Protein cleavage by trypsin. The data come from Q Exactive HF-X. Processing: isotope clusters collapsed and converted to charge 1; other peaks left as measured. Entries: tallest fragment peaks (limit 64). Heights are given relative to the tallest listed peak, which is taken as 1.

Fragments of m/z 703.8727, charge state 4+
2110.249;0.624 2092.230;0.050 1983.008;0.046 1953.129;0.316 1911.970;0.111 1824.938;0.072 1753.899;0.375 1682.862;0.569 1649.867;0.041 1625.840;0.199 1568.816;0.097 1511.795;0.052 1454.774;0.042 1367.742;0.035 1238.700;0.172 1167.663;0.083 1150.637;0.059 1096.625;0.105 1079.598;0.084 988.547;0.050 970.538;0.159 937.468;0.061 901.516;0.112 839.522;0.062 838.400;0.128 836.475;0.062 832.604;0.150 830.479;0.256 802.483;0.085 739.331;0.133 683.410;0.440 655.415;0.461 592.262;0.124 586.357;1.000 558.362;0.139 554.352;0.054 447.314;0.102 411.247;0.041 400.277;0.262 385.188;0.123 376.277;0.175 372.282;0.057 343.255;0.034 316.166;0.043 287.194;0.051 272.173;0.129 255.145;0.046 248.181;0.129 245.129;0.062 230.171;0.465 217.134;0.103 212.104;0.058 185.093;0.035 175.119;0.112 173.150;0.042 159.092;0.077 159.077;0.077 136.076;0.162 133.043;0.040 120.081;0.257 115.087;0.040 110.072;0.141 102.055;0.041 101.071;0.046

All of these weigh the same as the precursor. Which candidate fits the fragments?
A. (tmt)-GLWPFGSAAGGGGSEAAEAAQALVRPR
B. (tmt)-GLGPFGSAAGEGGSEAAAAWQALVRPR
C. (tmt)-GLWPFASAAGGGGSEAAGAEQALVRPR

The answer is C, (tmt)-GLWPFASAAGGGGSEAAGAEQALVRPR. Ion matches (b and y): 9 for A, 9 for B and 23 for C.

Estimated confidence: very strong, 99%
Assigned peaks: 101.071 is imm(Q), 102.055 is imm(E), 120.081 is imm(F), 159.077 is internal AS, 159.092 is imm(W), 175.119 is y1, 217.134 is internal PF-CO, 230.171 is cleaved tag, 245.129 is internal PF, 255.145 is y2-NH3, 272.173 is y2, 287.194 is b1, 316.166 is internal PFA, 372.282 is a2, 400.277 is b2, 411.247 is y3-NH3, 558.362 is a3, 586.357 is b3, 655.415 is a4, 683.410 is b4, 802.483 is a5, 830.479 is b5, 839.522 is y7, 901.516 is b6, 970.538 is b7-H2O, 988.547 is b7, 1079.598 is y10-NH3, 1096.625 is y10, 1150.637 is y11-NH3, 1167.663 is y11, 1238.700 is y12, 1367.742 is y13, 1454.774 is y14, 1511.795 is y15, 1568.816 is y16, 1625.840 is y17, 1682.862 is y18, 1753.899 is y19, 1824.938 is y20, 1911.970 is y21, 1983.008 is y22